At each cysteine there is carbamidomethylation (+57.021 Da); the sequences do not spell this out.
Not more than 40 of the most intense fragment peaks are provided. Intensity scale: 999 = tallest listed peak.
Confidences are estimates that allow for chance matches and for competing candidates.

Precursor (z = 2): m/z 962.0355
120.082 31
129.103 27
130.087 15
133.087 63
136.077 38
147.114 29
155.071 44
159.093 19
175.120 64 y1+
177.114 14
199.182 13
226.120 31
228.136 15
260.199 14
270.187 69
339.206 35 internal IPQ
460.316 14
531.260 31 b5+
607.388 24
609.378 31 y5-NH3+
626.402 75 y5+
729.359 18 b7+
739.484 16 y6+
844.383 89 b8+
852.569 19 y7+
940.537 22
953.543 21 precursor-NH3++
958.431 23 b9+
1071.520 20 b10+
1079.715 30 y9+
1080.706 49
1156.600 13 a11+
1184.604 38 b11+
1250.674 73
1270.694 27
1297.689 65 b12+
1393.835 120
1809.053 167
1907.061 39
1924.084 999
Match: DATSRPTDNILIPQLIR
Estimated confidence: 99%
Close rivals: none found
Modified residues: none
Calculated mass: 1922.0585 Da
Precursor mass error: -1.1 ppm
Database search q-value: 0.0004
Source protein: Translocation protein SEC63 homolog (SEC63, Q9UGP8)
Residues: 263-279
Neutral mass: 1922.056 Da

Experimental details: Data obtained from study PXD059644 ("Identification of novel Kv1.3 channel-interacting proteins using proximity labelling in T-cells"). Derived from Homo sapiens. Sample details: strain: Jurkat clone E6-1; material: cells; medium: RPMI-1640 with 10% FBS. Proteins were subjected to digestion with trypsin. MS used: Q Exactive. The software merged each recognised isotope cluster into one peak at charge 1.